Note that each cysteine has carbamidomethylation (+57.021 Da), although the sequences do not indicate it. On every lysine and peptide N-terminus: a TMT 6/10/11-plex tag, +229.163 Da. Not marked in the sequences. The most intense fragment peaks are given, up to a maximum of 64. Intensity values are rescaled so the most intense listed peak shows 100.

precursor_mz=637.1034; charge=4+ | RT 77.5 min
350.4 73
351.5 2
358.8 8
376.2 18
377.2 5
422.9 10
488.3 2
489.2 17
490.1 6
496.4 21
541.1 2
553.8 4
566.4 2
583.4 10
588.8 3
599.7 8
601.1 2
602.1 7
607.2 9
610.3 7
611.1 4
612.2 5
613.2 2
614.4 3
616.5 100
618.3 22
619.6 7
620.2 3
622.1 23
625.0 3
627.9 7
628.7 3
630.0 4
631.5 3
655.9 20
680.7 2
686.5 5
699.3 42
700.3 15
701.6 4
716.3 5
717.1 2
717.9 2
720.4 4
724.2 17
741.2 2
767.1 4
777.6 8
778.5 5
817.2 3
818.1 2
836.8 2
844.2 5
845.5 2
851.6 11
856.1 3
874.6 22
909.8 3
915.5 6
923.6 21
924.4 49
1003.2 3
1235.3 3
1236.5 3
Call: STAQVQFDEPEATGGVPILK
Confidence in the match: secure, 99%
Mods: only the fixed ones | Error: +0.1 ppm | Backbone bonds with an ion: 9 of 19 | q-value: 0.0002 | Termini: one end was not made by the enzyme | Residues whose order the peaks leave open: S1-V5, E11-G15, P17-L19
Ions assigned: y1 = 376.2, y4 = 699.3, y4 2+ = 350.4, y10 2+ = 607.2, y11 2+ = 655.9, y12 2+ = 720.4, y13 2+ = 777.6, y14 2+ = 851.6, b5 = 716.3, b5 2+ = 358.8, b6 2+ = 422.9, b7 2+ = 496.4, b9 2+ = 618.3, b15 2+ = 874.6, b16 2+ = 924.4, y2 or b3 = 489.2, y1 13C = 377.2, y4 13C = 700.3, b5 13C = 717.1

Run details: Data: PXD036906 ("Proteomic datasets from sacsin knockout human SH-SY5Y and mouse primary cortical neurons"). Organism: Mus musculus. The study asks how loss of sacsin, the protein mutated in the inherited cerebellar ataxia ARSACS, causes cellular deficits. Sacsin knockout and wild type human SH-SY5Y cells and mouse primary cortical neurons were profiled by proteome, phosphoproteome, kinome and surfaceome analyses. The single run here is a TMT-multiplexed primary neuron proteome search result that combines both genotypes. Digestion of the proteins employed trypsin. Fragmentation: CID. Fragment masses are of low resolution, good to about 0.5 m/z.